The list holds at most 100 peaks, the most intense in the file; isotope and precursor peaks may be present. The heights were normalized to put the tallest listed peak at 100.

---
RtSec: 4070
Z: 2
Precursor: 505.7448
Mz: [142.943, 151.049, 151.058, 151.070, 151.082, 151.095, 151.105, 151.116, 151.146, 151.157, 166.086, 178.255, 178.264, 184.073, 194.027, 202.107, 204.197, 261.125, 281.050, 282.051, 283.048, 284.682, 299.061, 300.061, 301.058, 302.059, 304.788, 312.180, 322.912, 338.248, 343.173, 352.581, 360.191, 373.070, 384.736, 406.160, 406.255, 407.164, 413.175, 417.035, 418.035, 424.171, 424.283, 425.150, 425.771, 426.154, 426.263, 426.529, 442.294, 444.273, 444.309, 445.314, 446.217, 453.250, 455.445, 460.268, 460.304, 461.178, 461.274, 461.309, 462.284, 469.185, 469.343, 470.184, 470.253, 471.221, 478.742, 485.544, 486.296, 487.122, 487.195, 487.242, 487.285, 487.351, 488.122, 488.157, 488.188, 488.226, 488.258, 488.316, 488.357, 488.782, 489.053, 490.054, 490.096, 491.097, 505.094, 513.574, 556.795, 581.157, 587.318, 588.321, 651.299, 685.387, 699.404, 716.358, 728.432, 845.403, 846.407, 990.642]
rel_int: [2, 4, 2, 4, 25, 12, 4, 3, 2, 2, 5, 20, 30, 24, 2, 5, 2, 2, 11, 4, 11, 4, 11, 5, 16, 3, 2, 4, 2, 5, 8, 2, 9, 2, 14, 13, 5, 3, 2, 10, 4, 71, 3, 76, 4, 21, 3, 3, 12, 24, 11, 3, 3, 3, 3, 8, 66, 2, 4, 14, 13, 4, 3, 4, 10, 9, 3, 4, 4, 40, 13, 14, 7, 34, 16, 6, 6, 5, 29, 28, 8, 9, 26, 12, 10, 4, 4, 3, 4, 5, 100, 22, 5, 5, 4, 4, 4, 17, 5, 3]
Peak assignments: 166.09 = y1, 261.13 = b2, 360.19 = b3, 406.16 = y3-H2O, 407.16 = y3-H2O isotope, 424.17 = y3, 587.32 = b6, 588.32 = b6 isotope, 651.30 = y6, 716.36 = b7, 845.40 = b8, 846.41 = b8 isotope
Hits:
  PYVGGLEEF 98%
Calculated mass: 1009.4757 Da; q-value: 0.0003; Protein match: Telomerase protein component 1 (TEP1, Q99973); Observed mass: 1009.475 Da

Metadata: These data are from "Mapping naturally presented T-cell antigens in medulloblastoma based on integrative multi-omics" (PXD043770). The biological source of the sample is Homo sapiens. Sample details: material: brain tumor tissue; clinical group: medulloblastoma; extract: HLA class I immunoprecipitation (W6/32). Digestion enzyme: none used. Precursors were fragmented using CID; instrument: Orbitrap Fusion Lumos.